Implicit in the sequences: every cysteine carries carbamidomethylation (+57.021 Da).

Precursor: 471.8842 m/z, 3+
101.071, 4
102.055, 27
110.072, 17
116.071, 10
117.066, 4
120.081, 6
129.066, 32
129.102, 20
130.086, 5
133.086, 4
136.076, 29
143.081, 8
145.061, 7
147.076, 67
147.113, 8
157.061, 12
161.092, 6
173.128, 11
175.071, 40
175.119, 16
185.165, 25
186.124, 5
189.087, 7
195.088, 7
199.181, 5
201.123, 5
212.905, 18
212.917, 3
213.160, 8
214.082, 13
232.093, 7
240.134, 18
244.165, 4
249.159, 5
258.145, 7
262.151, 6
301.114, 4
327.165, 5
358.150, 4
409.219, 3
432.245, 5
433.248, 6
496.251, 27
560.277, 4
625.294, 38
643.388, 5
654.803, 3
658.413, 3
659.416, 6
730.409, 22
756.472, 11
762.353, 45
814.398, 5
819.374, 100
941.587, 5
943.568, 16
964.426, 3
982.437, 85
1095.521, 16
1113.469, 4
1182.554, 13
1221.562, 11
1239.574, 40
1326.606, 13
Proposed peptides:
1. SSGSLYGHESFSR [0.99]
Bonds covered: 12 of 12 | Observed mass: 1412.631 Da | Stretches of unproven order: none
What each peak is: 819.374 is y7 | 982.437 is y8 | 147.076 is a2 | 762.353 is y6 | 1239.574 is y11 | 175.071 is b2 | 625.294 is y5 | 136.076 is imm(Y) | 496.251 is y4 | 102.055 is imm(E) | 240.134 is internal-GSL-18 | 110.072 is imm(H) | 1095.521 is y9 | 175.119 is y1 | 214.082 is b3-18 | 1182.554 is y10 | 1326.606 is y12 | 157.061 is b2-18 | 1221.562 is y11-18 | 173.128 is internal-SL-28 | 145.061 is internal-SG | 258.145 is internal-GSL | 232.093 is b3 | 195.088 is internal-GH | 262.151 is y2 | 120.081 is imm(F) | 201.123 is internal-SL | 358.150 is internal-YGH | 117.066 is internal-SG-28 | 301.114 is b4-18 | 964.426 is y8-18 | 409.219 is y3 | 654.803 is y12-18^2

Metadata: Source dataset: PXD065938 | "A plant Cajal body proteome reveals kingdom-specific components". The sample derives from Nicotiana benthamiana. Recorded for this sample: material: leaf; extract: streptavidin-enriched biotinylated proteins; treatment: biotin labelling; method: Q Exactive HF, top7; pooled peak list. Proteins were cut into peptides with trypsin. Processing: isotope clusters collapsed and converted to charge 1; other peaks left as measured.